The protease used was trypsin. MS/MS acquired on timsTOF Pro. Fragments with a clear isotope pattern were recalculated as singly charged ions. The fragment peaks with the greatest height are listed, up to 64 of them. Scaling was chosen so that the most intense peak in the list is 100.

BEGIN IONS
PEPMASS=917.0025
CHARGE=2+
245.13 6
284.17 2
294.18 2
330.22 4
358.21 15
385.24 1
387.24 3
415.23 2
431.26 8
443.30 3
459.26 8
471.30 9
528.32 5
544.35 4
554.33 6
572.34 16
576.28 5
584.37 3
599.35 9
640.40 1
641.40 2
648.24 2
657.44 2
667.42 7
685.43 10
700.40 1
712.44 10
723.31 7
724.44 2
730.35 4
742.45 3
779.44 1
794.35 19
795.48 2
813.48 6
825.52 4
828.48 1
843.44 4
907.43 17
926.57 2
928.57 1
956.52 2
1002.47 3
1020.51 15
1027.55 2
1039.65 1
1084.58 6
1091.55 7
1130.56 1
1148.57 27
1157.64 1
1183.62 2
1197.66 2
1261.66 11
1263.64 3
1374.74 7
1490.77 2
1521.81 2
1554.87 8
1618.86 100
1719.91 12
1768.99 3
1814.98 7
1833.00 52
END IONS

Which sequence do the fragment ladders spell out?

Precursor: m/z 917.0025; charge: 2+; neutral mass: 1831.990 Da.

y series, read from the C-terminus, beginning at water plus a proton (19.018):
y2 284.17: +265.15 = a gap (could be H + K, in either order)
y4 576.28: +292.11 = a gap (could be E + Y, in either order)
y5 723.31: +147.03 = M(+15.99)
y6 794.35: +71.04 = A
y7 907.43: +113.08 = L/I
y8 1020.51: +113.08 = L/I
y9 1091.55: +71.04 = A
y10 1148.57: +57.02 = G
y11 1261.66: +113.09 = L/I
y12 1374.74: +113.08 = L/I
y13 1521.81: +147.07 = F
y14 1618.86: +97.05 = P
y15 1719.91: +101.05 = T
Delta mass, final y ion to intact peptide (MH+): 113.09 = L/I

The b series is read from the N-terminus and starts from a proton (1.007):
b? 459.26: +458.25 = an open gap
b? 572.34: +113.08 = L/I
b? 685.43: +113.09 = L/I
b? 742.45: +57.02 = G
b? 813.48: +71.03 = A
b? 926.57: +113.09 = L/I
b? 1039.65: +113.08 = L/I

Reading, N- to C-terminus: LTPFLLGALLAM(ox)<292.11><265.15> (unresolved stretches are given as masses). Leu and Ile weigh the same, so both are written L.

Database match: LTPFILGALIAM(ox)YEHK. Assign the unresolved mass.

The gap of 292.11 is YE, calculated 292.106.
The gap of 265.15 is HK, calculated 265.154.
Its calculated mass is 1831.991 Da, and the precursor gives 1831.990.

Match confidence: 0.99
Peak assignments:
- y14, 1618.86
- parent, 1833.00
- y10, 1148.57
- y6, 794.35
- y7, 907.43
- b5, 572.34
- y8, 1020.51
- int. PFI, 358.21
- y15, 1719.91
- y11, 1261.66
- b6, 685.43
- int. PFIL, 471.30
- int. PFILGA, 599.35
- b4, 459.26
- a4, 431.26
- y14-CH4SO, 1554.87
- y12, 1374.74
- y9, 1091.55
- y5, 723.31
- b6-H2O, 667.42
- y10-CH4SO, 1084.58
- int. PF, 245.13
- b8, 813.48
- b5-H2O, 554.33
- int. PFILG, 528.32
- y4, 576.28
- a5, 544.35
- y7-CH4SO, 843.44
- y6-CH4SO, 730.35
- b7, 742.45
- y2, 284.17
- a6, 657.44
- b7-H2O, 724.44
- b9, 926.57
- y8-CH4SO, 956.52
- y13, 1521.81
- y9-CH4SO, 1027.55
- b3-H2O, 294.18
- b8-H2O, 795.48
- y11-CH4SO, 1197.66
- y10-H2O, 1130.56
- b10, 1039.65